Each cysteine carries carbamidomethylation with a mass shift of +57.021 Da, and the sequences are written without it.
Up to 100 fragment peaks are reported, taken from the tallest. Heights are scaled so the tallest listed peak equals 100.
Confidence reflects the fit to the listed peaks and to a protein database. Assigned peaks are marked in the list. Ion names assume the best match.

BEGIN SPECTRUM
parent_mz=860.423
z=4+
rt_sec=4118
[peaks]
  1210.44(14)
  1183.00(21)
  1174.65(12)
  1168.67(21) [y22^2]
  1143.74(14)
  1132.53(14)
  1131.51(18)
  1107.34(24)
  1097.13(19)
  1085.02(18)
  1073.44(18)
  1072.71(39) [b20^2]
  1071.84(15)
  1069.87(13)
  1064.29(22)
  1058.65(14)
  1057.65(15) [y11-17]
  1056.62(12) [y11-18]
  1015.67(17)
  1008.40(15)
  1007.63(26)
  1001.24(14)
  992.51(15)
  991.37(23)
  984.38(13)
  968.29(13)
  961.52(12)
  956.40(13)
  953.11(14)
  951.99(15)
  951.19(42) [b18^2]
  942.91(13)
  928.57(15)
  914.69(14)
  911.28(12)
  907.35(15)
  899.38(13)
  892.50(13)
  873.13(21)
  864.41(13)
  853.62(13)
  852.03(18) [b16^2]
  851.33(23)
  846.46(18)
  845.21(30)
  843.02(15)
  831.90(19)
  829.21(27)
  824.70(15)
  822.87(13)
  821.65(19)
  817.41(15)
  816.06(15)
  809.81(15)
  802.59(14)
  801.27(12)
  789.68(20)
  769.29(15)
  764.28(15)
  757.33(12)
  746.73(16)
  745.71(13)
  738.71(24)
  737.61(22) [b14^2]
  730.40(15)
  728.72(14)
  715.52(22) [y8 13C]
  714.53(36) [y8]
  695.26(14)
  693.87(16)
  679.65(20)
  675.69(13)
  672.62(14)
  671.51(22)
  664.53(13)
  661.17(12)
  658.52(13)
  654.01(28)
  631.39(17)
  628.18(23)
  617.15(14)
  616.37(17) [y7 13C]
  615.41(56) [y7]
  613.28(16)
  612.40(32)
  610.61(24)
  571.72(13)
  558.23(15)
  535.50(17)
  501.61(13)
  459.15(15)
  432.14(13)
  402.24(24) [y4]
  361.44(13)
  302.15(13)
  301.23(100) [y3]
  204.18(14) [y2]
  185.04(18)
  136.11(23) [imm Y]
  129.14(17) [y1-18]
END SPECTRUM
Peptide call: VICQ[Deamidated]GITGSQGSFHTQQAIEYGTKMVGGVTPGK as its M+1 isotope [25%]; VICQGITGSQ[Deamidated]GSFHTQQAIEYGTKMVGGVTPGK as its M+1 isotope [25%]; VICQGITGSQGSFHTQQAIEYGTKMVGGVTPGK as its M+2 isotope [15%]; VICQGITGSQGSFHTQQ[Deamidated]AIEYGTKMVGGVTPGK as its M+1 isotope [10%]
Measured neutral mass: 3437.663 Da (M+1 peak)

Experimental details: For digestion, trypsin was used. Peptides were fragmented with HCD and the spectra were recorded on Orbitrap Fusion. Fragment tolerance: 0.5 m/z.